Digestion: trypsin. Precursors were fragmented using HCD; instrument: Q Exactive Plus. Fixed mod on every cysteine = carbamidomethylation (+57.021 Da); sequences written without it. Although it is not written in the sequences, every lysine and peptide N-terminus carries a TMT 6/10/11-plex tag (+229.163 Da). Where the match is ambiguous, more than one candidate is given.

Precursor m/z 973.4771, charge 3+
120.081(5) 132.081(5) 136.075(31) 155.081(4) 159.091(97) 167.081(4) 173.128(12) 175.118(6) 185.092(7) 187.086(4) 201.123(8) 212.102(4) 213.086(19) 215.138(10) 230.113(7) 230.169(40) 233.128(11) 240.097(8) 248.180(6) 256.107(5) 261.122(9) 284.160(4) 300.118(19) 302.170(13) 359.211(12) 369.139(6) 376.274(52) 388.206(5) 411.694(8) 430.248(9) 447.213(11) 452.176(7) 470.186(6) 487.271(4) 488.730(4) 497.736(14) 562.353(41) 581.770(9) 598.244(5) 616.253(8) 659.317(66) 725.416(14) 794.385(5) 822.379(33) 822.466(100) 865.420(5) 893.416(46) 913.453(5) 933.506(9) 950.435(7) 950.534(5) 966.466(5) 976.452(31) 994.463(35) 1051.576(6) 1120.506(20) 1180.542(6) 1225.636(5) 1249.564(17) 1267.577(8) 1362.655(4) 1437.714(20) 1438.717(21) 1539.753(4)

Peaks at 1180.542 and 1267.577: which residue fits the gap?
Delta = 87.035; match: serine (S) (residue mass 87.032).

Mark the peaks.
[(376.274, "y1 +K"), (562.353, "y2 +W"), (725.416, "y3 +Y"), (822.466, "y4 +P"), (950.534, "y5 +Q"), (1051.576, "y6 +T"), (1225.636, "y8 +SS"), (1437.714, "y10 +PD"), (359.211, "b1 +E"), (430.248, "b2 +A"), (487.271, "b3 +G"), (659.317, "b5 +GD"), (822.379, "b6 +Y"), (893.416, "b7 +A"), (994.463, "b8 +T"), (1180.542, "b9 +W"), (1267.577, "b10 +S"), (933.506, "y5-NH3"), (976.452, "b8-H2O"), (1249.564, "b10-H2O"), (1362.655, "b11-H2O"), (794.385, "a6"), (865.420, "a7"), (966.466, "a8"), (173.128, "SI-CO internal"), (185.092, "PD-CO internal"), (201.123, "SI internal"), (212.102, "TQ-H2O internal"), (213.086, "PD internal"), (215.138, "IT internal"), (230.113, "TQ internal"), (233.128, "PY-CO internal"), (261.122, "PY internal"), (284.160, "SIT-H2O internal"), (300.118, "PDS internal"), (302.170, "SIT internal"), (616.253, "PDSSTQ internal"), (136.075, "immonium Y"), (159.091, "immonium W"), (230.169, "intact tag"), (1438.717, "y10 isotope")]

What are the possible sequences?
EAGGDYATWSITPDSSTQPYWK
Confidence in the match: confident, 99%

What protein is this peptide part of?
Interferon-induced very large GTPase 1 (Gvin1, Q80SU7), residues 2364 to 2385.

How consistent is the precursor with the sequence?
By calculation the m/z is 973.4798, which means an error of -2.8 ppm.

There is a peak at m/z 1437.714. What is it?
m/z 1437.714 is due to y10, that is, the last 10 residues (PDSSTQPYWK), charge 1+.